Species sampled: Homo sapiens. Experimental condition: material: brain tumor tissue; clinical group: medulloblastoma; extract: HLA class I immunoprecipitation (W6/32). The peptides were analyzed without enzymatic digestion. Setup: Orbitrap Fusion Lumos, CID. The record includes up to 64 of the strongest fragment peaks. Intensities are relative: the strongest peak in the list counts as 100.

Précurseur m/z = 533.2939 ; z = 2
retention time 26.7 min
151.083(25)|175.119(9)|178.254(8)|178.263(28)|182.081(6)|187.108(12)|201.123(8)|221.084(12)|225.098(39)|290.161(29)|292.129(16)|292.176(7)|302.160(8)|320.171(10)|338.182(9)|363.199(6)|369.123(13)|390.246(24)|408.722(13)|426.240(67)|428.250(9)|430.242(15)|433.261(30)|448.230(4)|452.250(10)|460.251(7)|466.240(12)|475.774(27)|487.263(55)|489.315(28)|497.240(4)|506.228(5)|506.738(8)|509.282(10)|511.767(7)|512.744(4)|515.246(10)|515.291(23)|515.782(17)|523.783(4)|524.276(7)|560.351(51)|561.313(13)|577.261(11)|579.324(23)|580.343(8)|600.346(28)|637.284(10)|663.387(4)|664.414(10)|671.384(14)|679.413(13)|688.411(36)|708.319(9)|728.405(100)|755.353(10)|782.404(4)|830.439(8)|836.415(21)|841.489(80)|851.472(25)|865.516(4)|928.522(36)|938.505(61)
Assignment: HSIGALGPTGR
Match confidence: 99%
Molecular formula: C45H76N16O14; Theoretical neutral mass: 1064.5727 Da; Mass error: +0.5 ppm; Share of listed intensity explained: 37%; Source protein: Serine palmitoyltransferase 2 (SPTLC2, O15270); Residues: 347-357; Precursor neutral mass: 1064.573 Da
Peak identities:
151.083(25) "?"|175.119(9) "y(1)"|178.254(8) "?"|178.263(28) "?"|182.081(6) "?"|187.108(12) "?"|201.123(8) "?"|221.084(12) "?"|225.098(39) "b(2)"|290.161(29) "?"|292.129(16) "?"|292.176(7) "?"|302.160(8) "?"|320.171(10) "b(3)-H2O"|338.182(9) "b(3)"|363.199(6) "?"|369.123(13) "?"|390.246(24) "?"|408.722(13) "b(9)-H2O++"|426.240(67) "?"|428.250(9) "?"|430.242(15) "y(4)"|433.261(30) "?"|448.230(4) "b(5)-H2O"|452.250(10) "?"|460.251(7) "?"|466.240(12) "b(5)"|475.774(27) "?"|487.263(55) "y(5)"|489.315(28) "?"|497.240(4) "?"|506.228(5) "?"|506.738(8) "?"|509.282(10) "?"|511.767(7) "?"|512.744(4) "?"|515.246(10) "?"|515.291(23) "?"|515.782(17) "?"|523.783(4) "?"|524.276(7) "?"|560.351(51) "?"|561.313(13) "b(6)-H2O"|577.261(11) "?"|579.324(23) "b(6)"|580.343(8) "?"|600.346(28) "y(6)"|637.284(10) "?"|663.387(4) "?"|664.414(10) "?"|671.384(14) "y(7)"|679.413(13) "?"|688.411(36) "?"|708.319(9) "?"|728.405(100) "y(8)"|755.353(10) "?"|782.404(4) "?"|830.439(8) "?"|836.415(21) "?"|841.489(80) "y(9)"|851.472(25) "?"|865.516(4) "?"|928.522(36) "y(10)"|938.505(61) "?"